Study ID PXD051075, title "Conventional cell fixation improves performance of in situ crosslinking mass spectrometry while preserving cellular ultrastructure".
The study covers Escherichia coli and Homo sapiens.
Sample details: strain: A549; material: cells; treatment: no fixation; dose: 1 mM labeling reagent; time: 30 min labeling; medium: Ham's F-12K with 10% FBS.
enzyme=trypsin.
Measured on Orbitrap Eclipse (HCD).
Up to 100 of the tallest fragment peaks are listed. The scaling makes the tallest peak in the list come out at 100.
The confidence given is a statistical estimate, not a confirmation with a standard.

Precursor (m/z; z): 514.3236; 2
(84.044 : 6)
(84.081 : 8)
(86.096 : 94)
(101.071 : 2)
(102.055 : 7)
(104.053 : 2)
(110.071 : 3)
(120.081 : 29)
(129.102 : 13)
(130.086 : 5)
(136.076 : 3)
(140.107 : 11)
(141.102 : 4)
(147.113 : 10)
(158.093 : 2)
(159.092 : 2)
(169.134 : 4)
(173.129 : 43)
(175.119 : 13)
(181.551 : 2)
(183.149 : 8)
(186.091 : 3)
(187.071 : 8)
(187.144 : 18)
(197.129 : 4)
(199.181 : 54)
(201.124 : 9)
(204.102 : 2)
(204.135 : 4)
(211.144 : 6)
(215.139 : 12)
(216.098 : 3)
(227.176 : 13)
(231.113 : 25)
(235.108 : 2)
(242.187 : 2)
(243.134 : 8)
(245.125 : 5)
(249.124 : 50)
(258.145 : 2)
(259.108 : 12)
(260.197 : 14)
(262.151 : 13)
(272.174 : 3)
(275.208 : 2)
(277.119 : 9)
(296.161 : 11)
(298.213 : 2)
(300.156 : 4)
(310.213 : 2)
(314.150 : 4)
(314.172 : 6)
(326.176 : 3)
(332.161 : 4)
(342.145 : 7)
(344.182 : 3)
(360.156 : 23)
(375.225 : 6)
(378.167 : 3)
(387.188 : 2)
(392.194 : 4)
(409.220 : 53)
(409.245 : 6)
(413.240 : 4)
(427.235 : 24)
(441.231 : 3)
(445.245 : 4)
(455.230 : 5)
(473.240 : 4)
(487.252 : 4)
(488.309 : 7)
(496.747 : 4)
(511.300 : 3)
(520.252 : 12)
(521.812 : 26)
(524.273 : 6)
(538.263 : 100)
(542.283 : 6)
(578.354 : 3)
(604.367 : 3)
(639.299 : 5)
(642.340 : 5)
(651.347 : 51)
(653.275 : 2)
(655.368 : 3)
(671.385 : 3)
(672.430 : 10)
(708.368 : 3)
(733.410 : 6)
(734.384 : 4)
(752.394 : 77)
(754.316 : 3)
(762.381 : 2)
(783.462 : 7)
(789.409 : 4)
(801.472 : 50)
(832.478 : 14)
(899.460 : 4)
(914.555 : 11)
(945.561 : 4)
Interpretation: LIEK[+56.0262]LDIK
Confidence: favoured
Neutral mass: 1026.633 Da
Fragment matches:
84.044 E-H2O immonium
84.081 K-NH3 immonium
86.096 L/I immonium
102.055 E immonium
129.102 y1-H2O
130.086 y1-NH3
147.113 y1
199.181 a2
227.176 b2
242.187 y2-H2O
260.197 y2
375.225 y3
413.240 internal-K[+56.0262]LD
488.309 y4
542.283 internal-EK[+56.0262]LD
672.430 y5
783.462 y6-H2O
801.472 y6
914.555 y7